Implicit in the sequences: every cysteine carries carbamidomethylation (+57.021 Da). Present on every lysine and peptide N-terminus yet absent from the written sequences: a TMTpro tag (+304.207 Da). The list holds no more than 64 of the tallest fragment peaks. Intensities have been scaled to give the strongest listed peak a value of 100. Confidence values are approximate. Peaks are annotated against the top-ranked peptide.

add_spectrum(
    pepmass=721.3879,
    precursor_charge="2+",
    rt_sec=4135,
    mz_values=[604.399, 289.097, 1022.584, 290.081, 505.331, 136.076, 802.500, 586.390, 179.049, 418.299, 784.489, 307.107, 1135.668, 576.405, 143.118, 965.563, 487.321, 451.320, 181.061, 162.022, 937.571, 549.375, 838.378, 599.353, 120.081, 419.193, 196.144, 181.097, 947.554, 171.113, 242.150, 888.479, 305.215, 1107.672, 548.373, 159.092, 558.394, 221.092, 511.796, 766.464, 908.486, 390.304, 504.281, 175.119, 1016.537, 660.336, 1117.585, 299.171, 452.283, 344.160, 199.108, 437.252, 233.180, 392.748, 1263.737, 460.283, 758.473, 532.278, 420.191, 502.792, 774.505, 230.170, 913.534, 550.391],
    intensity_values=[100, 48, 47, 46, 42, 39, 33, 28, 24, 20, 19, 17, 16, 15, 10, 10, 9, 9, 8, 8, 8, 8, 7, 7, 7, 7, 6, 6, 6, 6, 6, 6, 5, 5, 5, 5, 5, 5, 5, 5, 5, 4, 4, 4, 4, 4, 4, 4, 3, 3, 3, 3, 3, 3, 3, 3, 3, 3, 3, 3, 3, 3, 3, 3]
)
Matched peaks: y1 +C at 179.049; y2 +Q at 307.107; y3 +L at 420.191; y7 at 838.378; b1 +L at 418.299; b2 +S at 505.331; b3 +V at 604.399; b5 +PT at 802.500; b6 +Y at 965.563; b7 +G at 1022.584; b8 +L at 1135.668; b9 +Q at 1263.737; y2-H2O at 289.097; y2-NH3 at 290.081; b2-H2O at 487.321; b3-H2O at 586.390; b5-H2O at 784.489; b6-H2O at 947.554; a1 at 390.304; a3 at 576.405; a5 at 774.505; a6 at 937.571; a8 at 1107.672; int(GL-CO) at 143.118; int(GL) at 171.113; int(PT-H2O) at 181.097; int(PT) at 199.108; int(YG) at 221.092; int(LQ) at 242.150; int(GLQ) at 299.171; int(PTYG) at 419.193; int(PTYGL) at 532.278; int(PTYGLQ) at 660.336; Y immonium at 136.076; cleaved tag at 305.215
Potential peptides:
1) LSVPTYGLQC, 0.99
Modified residues: only the fixed ones; Precursor error: +0.4 ppm; Explained intensity: 82%; Backbone bonds with an ion: 8 of 9; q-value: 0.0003; Source protein: Fatty acid synthase (Fasn, P19096); Organism: Mus musculus; Observed mass: 1440.761 Da; Cleavage: one end was not made by the enzyme; Order not fixed by the main ion series: P4-T5

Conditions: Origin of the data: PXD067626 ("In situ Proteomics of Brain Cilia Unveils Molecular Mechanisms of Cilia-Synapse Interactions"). Organism: Mus musculus. Recorded for this sample: extract: streptavidin-enriched biotinylated proteins; fraction: fraction 7. Digest: trypsin. Fragmentation method: HCD.